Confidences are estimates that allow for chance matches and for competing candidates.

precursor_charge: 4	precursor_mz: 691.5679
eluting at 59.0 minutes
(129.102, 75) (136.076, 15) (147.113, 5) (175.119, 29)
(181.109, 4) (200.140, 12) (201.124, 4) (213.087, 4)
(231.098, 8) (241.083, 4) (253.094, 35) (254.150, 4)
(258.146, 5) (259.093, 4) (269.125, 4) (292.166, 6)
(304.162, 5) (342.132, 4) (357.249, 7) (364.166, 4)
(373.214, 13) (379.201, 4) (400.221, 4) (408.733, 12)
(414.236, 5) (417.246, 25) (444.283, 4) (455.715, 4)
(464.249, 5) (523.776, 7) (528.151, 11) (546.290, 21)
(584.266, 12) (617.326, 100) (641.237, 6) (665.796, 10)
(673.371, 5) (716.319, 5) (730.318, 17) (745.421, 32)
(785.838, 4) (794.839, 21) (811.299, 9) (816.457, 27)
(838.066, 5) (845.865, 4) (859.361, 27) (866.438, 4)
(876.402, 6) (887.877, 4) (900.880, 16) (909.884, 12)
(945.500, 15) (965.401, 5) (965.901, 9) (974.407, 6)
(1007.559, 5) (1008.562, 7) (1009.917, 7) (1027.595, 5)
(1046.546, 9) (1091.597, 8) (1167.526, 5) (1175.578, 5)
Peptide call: HDC(cam)DLLREQYEEETEAKAELQ(deam)R (confidence 99%)
Chemical formula: C114H179N33O45S
Monoisotopic mass: 2762.2454 Da
Error: -1.0 ppm
Intensity explained: 74%
Peak labels:
mz,ion
136.076,imm(Y)
175.119,y1
200.140,int AK
213.087,int ET-H2O
231.098,int ET
241.083,int EE-H2O
253.094,b2
259.093,int EE
304.162,y2
373.214,y6(2+)
400.221,y3-NH3
408.733,y7(2+)
417.246,y3
455.715,b7(2+)
464.249,y8-H2O(2+)
523.776,y9(2+)
528.151,b4
546.290,y4
584.266,b9(2+)
617.326,y5
641.237,b5
665.796,b10(2+)
716.319,b17(3+)
730.318,b11(2+)
745.421,y6
785.838,b12-H2O(2+)
794.839,b12(2+)
816.457,y7
859.361,b13(2+)
900.880,b14-H2O(2+)
909.884,b14(2+)
945.500,y8
965.401,b15-H2O(2+)
965.901,b15-NH3(2+)
974.407,b15(2+)
1009.917,b16(2+)
1046.546,y9
1167.526,b9

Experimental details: The biological material was derived from Homo sapiens. Enzyme used for proteolysis: trypsin. The spectra were recorded with HCD fragmentation.